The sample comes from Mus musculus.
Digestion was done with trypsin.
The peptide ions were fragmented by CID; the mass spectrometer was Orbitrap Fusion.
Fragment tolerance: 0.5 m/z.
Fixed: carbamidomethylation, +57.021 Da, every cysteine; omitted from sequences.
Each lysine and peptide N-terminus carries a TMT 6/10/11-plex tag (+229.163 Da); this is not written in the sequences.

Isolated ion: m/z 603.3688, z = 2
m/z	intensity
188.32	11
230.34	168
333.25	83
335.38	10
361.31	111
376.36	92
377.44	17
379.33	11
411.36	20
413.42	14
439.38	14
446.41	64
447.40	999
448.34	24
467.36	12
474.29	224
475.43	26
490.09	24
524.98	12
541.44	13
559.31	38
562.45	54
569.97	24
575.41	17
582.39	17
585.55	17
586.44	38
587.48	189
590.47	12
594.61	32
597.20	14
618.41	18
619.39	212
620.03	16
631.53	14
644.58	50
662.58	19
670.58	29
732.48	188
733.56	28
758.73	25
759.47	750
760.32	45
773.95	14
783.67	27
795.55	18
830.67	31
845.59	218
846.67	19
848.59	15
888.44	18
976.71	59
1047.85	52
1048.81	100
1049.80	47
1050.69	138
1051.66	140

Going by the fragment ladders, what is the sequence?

For precursor m/z 603.3688 and charge 2+: neutral mass 1204.723 Da.

Reading from the C-terminal end, the y series starts at water plus a proton (19.018):
y1 376.36: +357.34 = K(+229.16)
y2 447.40: +71.04 = A
y3 562.45: +115.05 = D
y4 619.39: +56.94 = G
y5 732.48: +113.09 = L/I
y6 845.59: +113.11 = L/I
The gap from the last y ion to the whole peptide (MH+) is 360.14, which corresponds to M with the terminal +229.16

b ions: N-terminus first, starting mass one proton (1.007):
b1 361.31: +360.30 = M with the terminal +229.16
b2 474.29: +112.98 = L/I
b3 587.48: +113.19 = L/I
b4 644.58: +57.10 = G
b5 759.47: +114.89 = D
b6 830.67: +71.20 = A
Taking water and the last b ion from MH+ leaves 357.05 = K(+229.16)

The peptide comes out as MLLGDAK, calculated mass 1204.726 Da. Caveat: nothing in these steps tells L from I.

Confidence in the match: very strong, 99%
Interpreted peaks:
| m/z | ion |
|---|---|
| 376.36 | y1 |
| 447.40 | y2 |
| 562.45 | y3 |
| 619.39 | y4 |
| 732.48 | y5 |
| 845.59 | y6 |
| 361.31 | b1 |
| 474.29 | b2 |
| 587.48 | b3 |
| 644.58 | b4 |
| 759.47 | b5 |
| 830.67 | b6 |
| 333.25 | a1 |
| 446.41 | a2 |
| 594.61 | precursor-H2O 2+ |
| 377.44 | y1 isotope |
| 448.34 | y2 isotope |
| 475.43 | b2 isotope |
| 733.56 | y5 isotope |
| 760.32 | b5 isotope |
| 846.67 | y6 isotope |